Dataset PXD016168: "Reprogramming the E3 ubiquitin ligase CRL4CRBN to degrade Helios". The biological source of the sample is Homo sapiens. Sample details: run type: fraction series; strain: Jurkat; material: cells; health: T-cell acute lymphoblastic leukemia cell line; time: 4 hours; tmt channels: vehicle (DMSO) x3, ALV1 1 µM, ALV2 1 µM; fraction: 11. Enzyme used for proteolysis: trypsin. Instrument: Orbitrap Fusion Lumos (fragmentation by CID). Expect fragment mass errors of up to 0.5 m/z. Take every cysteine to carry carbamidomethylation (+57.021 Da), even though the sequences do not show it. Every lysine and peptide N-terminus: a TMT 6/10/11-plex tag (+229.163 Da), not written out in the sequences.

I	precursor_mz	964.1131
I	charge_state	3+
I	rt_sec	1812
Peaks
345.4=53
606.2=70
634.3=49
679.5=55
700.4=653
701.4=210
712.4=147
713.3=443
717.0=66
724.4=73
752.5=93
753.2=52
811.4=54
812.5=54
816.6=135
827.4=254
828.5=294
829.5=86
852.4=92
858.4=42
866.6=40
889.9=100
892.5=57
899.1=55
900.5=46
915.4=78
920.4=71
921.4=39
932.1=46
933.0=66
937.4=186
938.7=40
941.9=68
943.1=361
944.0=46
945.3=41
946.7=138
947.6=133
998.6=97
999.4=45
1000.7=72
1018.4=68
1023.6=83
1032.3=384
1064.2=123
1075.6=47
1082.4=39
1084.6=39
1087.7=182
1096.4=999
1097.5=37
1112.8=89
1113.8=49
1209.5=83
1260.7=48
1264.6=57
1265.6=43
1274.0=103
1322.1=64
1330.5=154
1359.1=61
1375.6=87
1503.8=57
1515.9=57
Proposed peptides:
#1 DNQHQGSYSEGAQM[Oxidation]NGIQPEEIGR [0.99]
Modified residues: oxidation on M14; Chemical formula: C115[13C]4H185N36[15N]O45S; Calculated monoisotopic mass: 2889.3151 Da; Precursor mass error: +0.8 ppm; Intensity explained: 53%; Bonds covered: 13 of 23; Protein match: General vesicular transport factor p115 (USO1, O60763); Location: 711-734; Observed mass: 2889.317 Da; Order not shown by the fragments: D1-H4, G6-Y8, S9-E10, G16-I17, P19-E20, E21-I22, G23-R24
What each peak is: y6 at 700.4 | y6 isotope at 701.4 | b11^2+ at 717.0 | b4 at 724.4 | b12^2+ at 752.5 | b13^2+ at 816.6 | y7 at 828.5 | y7 isotope at 829.5 | b5 at 852.4 | y16^2+ at 866.6 | b14^2+ at 889.9 | b6-NH3 at 892.5 | y9 at 998.6 | y9 isotope at 999.4 | b17^2+ at 1032.3 | b18^2+ at 1096.4 | y10 at 1112.8 | y10 isotope at 1113.8 | b20^2+ at 1209.5 | y23^2+ or b21^2+ at 1274.0 | b22^2+ at 1330.5 | b10 at 1375.6 | b12 at 1503.8 | y14 at 1515.9